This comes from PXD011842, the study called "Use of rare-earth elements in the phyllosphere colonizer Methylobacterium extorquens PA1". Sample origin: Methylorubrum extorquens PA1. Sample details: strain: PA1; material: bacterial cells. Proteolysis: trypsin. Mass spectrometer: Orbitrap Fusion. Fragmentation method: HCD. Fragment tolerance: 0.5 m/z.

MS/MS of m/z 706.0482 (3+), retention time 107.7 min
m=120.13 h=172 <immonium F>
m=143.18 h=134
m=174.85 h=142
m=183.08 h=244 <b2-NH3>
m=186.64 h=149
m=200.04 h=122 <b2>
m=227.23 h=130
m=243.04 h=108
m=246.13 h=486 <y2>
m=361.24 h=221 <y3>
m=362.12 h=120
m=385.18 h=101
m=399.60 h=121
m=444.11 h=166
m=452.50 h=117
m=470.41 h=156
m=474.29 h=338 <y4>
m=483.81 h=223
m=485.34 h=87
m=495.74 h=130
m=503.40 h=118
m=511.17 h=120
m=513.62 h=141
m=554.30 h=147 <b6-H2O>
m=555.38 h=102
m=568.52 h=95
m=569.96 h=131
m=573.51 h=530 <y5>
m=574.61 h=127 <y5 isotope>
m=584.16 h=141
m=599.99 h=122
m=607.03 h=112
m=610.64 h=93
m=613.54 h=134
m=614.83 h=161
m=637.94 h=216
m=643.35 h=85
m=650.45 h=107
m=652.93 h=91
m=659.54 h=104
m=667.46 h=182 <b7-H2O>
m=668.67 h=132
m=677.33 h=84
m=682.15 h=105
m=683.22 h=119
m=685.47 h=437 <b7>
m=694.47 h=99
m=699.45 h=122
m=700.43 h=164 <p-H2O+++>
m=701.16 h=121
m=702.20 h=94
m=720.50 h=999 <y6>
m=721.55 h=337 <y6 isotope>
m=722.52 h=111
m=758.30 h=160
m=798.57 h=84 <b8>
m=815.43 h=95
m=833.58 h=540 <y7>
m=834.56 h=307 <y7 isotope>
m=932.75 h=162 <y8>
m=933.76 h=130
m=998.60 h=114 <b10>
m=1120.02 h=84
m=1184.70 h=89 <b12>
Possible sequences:
* AQTEAAILEADAVLFVIDAR, secure, 99%
Modifications: none
Elemental formula: C94H154N24O31
Monoisotopic mass: 2115.1212 Da
Precursor error: +0.7 ppm
Matched intensity: 52%
Cleavages seen: 11 of 19
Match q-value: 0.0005
From protein: GTPase Der (engA, A0A1S1P018)
Location: 75-94
Organism: Methylorubrum extorquens
Order taken from the database: A1-Q2, T3-I7, E9-A10, D11-A12, A19-R20